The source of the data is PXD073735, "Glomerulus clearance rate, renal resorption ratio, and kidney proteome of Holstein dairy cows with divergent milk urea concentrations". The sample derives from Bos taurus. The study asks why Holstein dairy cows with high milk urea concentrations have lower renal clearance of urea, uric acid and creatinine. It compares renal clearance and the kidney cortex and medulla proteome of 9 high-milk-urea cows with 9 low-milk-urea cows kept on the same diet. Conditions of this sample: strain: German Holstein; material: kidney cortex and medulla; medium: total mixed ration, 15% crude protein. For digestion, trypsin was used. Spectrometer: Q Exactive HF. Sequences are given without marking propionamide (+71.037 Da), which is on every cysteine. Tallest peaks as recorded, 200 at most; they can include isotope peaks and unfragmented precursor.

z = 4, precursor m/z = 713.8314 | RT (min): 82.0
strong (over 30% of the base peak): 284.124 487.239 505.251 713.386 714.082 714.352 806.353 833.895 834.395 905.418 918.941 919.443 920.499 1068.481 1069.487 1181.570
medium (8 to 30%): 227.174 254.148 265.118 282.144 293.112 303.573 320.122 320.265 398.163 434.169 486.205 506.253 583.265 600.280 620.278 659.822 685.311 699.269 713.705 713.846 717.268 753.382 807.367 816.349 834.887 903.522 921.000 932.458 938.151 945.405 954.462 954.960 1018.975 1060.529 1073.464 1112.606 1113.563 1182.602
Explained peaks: 505.251: y3 +W(ox)QR; 620.278: y4 +D; 806.353: y5 +W; 905.418: y6 +V; 1068.481: y7 +Y; 1181.570: y8 +L; 659.822: y9^2 +H; 833.895: y12^2 +YGQ; 918.941: y14^2 +GL; 954.462: y15^2 +A; 1018.975: y16^2 +E; 320.122: b3 +DGF; 434.169: b4 +N; 717.268: b7 +PAD; 816.349: b8 +V; 945.405: b9 +E; 1073.464: b11 +AG; 487.239: y3-H2O; 699.269: b7-H2O; 284.124: int. PAD; 398.163: int. NPAD; 486.205: int. YGQH; 506.253: y3 isotope; 834.395: y12^2 isotope; 919.443: y14^2 isotope; 954.960: y15^2 isotope; 1069.487: y7 isotope
Peptide call: DGFNPADVEAGLYGQHLYVWDW(ox)QR
ID confidence: 0.70